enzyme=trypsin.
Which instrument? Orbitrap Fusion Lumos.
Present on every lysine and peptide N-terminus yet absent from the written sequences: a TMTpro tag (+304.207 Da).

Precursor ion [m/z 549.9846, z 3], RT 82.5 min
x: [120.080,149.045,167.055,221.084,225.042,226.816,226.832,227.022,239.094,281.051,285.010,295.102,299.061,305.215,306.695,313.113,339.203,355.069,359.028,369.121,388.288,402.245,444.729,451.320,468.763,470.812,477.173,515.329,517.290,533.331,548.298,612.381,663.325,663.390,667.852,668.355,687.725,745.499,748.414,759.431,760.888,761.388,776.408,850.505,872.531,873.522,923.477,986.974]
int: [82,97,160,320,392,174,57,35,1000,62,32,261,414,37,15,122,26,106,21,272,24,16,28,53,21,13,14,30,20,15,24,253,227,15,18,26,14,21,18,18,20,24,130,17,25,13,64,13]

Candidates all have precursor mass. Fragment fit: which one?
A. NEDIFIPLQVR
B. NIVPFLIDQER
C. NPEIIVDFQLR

Answer: A (NEDIFIPLQVR). Compare the matched b and y ions: 9 for A, 0 for B and 0 for C.

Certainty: 99%
Peak identities:
  120.080 Imm-F
  305.215 whole tag
  306.695 y5++
  402.245 y3
  515.329 y4
  548.298 b2
  612.381 y5
  663.325 b3
  748.414 a4
  776.408 b4
  872.531 y7
  923.477 b5